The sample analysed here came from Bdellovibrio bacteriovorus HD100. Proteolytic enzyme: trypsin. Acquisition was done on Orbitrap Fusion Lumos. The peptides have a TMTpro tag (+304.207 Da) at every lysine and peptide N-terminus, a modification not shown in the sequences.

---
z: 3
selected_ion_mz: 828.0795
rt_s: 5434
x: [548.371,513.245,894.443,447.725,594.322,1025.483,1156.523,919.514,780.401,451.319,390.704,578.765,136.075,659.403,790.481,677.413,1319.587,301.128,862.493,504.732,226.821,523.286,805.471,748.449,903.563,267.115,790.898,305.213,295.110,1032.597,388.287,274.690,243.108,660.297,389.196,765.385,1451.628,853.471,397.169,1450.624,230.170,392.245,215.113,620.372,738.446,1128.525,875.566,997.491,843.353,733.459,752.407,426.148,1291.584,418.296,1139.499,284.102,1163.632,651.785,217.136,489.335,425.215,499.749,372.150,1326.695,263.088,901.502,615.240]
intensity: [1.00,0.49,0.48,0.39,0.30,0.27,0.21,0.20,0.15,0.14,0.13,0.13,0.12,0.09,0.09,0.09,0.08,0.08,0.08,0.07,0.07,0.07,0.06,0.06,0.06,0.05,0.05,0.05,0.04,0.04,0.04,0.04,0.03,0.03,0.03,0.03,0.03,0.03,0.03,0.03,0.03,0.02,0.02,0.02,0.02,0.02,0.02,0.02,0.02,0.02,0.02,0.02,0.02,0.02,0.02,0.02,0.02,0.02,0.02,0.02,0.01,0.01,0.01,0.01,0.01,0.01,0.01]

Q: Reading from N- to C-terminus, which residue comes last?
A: K = lysine.

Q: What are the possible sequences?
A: SMAWNMMYMLGGGAEPK, 99%

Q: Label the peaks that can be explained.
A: 136.075 immonium Y; 243.108 internal-GGGA; 263.088 internal-MM; 267.115 internal-MY-CO; 274.690 y2²⁺; 295.110 internal-MY; 301.128 internal-WN; 305.213 intact tag; 392.245 b1; 426.148 internal-MMY; 451.319 y1; 523.286 b2; 548.371 y2; 594.322 b3; 659.403 y3-H2O; 677.413 y3; 748.449 y4; 752.407 a4; 780.401 b4; 805.471 y5; 862.493 y6; 894.443 b5; 901.502 y7-H2O; 919.514 y7; 997.491 a6; 1025.483 b6; 1032.597 y8; 1128.525 a7; 1139.499 b7-NH3; 1156.523 b7; 1163.632 y9; 1291.584 a8; 1319.587 b8; 1326.695 y10; 1450.624 b9; 1451.628 b9 M+1

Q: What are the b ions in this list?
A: b1, b2, b3, b4, b5, b6, b7, b8 and b9.